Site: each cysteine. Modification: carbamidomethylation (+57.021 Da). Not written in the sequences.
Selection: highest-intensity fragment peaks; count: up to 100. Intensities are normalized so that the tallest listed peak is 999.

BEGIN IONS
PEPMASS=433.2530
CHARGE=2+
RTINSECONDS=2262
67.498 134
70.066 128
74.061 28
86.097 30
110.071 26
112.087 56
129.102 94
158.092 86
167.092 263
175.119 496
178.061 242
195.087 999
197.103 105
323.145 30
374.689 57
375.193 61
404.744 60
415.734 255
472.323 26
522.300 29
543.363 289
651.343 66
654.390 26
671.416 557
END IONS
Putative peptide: GHQAILAR
Confidence in the match: 99%
Theoretical neutral mass: 864.4930 Da | Precursor error: -1.8 ppm | Matched intensity: 71%
Fragment ions: b2 = 195.09, y6 = 671.42, y1 = 175.12, y5 = 543.36, a2 = 167.09, y1-17 = 158.09, y7^2 = 404.74, imm R-17 = 112.09, imm L/I = 86.10, b3 = 323.15, y4 = 472.32, imm H = 110.07, y6-17 = 654.39

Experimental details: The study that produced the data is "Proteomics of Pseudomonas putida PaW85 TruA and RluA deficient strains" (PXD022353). Organism: Pseudomonas putida KT2440. Sample details: strain: PaW85 (KT2440 isogenic); material: whole cells; genotype: truA deletion; medium: M9 glucose + casamino acids; time: mid-log phase. Enzyme: trypsin. Instrument of acquisition: LTQ Orbitrap XL.